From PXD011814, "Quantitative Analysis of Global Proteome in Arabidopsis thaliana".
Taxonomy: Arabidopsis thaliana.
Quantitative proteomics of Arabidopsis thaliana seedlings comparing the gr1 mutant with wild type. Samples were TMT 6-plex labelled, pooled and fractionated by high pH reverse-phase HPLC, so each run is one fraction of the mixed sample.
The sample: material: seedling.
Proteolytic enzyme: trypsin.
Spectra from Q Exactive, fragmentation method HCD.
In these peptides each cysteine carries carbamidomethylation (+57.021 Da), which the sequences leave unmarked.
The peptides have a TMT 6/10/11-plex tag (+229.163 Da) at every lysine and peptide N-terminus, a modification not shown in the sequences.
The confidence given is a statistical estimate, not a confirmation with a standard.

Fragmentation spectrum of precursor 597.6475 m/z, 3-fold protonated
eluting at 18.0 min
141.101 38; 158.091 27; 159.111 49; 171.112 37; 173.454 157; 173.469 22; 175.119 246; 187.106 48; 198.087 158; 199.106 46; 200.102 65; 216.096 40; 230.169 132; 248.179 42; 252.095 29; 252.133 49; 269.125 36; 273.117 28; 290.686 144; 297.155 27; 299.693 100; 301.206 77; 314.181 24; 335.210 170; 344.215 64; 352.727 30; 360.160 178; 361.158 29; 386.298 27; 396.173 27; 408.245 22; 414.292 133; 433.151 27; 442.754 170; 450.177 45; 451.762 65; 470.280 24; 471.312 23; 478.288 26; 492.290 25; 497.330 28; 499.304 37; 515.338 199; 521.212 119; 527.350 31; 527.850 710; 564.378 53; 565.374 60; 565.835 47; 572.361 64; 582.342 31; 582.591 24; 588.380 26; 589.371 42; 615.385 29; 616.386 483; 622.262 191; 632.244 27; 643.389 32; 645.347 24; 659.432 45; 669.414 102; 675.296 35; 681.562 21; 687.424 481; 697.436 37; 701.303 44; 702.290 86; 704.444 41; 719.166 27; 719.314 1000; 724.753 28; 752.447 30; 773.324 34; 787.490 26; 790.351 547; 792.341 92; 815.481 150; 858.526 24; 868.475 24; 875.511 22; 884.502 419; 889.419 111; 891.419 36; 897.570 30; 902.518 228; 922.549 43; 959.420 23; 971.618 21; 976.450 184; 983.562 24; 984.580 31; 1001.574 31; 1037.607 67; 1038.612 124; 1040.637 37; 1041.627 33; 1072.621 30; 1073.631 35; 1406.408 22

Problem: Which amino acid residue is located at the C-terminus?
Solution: Arginine, symbol R.

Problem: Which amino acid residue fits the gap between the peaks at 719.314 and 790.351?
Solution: Observed 71.037, residue mass 71.037, matched to alanine (A).

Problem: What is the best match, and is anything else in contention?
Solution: AITTAQSVAPTACDR (0.99)

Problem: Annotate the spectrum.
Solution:
mz,ion
158.091,y_1-NH3
159.111,internal SV-CO
171.112,internal VA
175.119,y_1
187.106,internal SV
198.087,internal QS-H2O
199.106,internal PT
200.102,internal AQ
216.096,internal QS
230.169,tag ion
273.117,y_2-NH3
301.206,b_1
360.160,y_6++
386.298,a_2
414.292,b_2
433.151,y_3-NH3
450.177,y_3
497.330,b_3-H2O
515.338,b_3
521.212,y_4
616.386,b_4
622.262,y_5
659.432,a_5
669.414,b_5-H2O
687.424,b_5
701.303,y_6-H2O
702.290,y_6-NH3
719.314,y_6
773.324,y_7-NH3
787.490,a_6
790.351,y_7
815.481,b_6
884.502,b_7-H2O
889.419,y_8
902.518,b_7
959.420,y_9-NH3
976.450,y_9
1001.574,b_8
1072.621,b_9
1073.631,b_9 M+1

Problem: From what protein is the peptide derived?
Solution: Acetolactate synthase small subunit 2, chloroplastic (AHASS2, Q9FFF4), residues 59 to 73; it is shared, with other genes numbering 1.

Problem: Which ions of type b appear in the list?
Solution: b1, b2, b3, b4, b5, b6, b7, b8 and b9.